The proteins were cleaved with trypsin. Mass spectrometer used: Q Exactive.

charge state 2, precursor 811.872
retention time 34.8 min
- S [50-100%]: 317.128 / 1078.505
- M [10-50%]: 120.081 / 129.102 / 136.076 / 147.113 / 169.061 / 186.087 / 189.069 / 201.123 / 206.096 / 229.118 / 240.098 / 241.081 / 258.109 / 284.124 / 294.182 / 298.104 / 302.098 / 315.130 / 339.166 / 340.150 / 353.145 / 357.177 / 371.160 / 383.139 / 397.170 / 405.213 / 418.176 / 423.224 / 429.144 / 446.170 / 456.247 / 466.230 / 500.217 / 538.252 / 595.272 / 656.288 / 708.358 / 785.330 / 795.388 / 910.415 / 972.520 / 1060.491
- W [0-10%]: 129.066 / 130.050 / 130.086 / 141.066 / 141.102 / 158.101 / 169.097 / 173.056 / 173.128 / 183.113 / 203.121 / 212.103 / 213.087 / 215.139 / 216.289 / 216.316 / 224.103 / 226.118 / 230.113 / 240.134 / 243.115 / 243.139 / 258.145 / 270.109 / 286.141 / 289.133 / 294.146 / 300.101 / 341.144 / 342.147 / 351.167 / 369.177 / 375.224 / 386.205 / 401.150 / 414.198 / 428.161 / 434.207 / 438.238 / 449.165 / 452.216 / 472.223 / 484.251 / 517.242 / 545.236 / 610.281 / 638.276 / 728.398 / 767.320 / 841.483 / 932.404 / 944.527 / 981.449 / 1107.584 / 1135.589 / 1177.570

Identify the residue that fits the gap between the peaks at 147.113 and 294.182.
The gap is 147.069, which matches phenylalanine (F), residue mass 147.068.

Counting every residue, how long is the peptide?
Residues: 15.

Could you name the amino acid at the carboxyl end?
Lysine, K.

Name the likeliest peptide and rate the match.
MGQEVPADSIGDEFK
Reliability: 99%

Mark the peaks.
120.081 -> immonium F; 129.102 -> y1-H2O; 130.086 -> y1-NH3; 147.113 -> y1; 189.069 -> b2; 240.134 -> int SIG-H2O; 258.145 -> int SIG; 284.124 -> int PAD; 286.141 -> int IGD; 289.133 -> a3; 294.182 -> y2; 300.101 -> b3-NH3; 302.098 -> int GDE; 315.130 -> int GQE; 317.128 -> b3; 339.166 -> int QEV-H2O; 357.177 -> int QEV; 405.213 -> y3-H2O; 414.198 -> int GQEV; 418.176 -> a4; 423.224 -> y3; 428.161 -> b4-H2O; 429.144 -> b4-NH3; 446.170 -> b4; 449.165 -> int GDEF; 517.242 -> a5; 538.252 -> y4; 545.236 -> b5; 595.272 -> y5; 708.358 -> y6; 795.388 -> y7; 910.415 -> y8; 981.449 -> y9; 1060.491 -> y10-H2O; 1078.505 -> y10; 1177.570 -> y11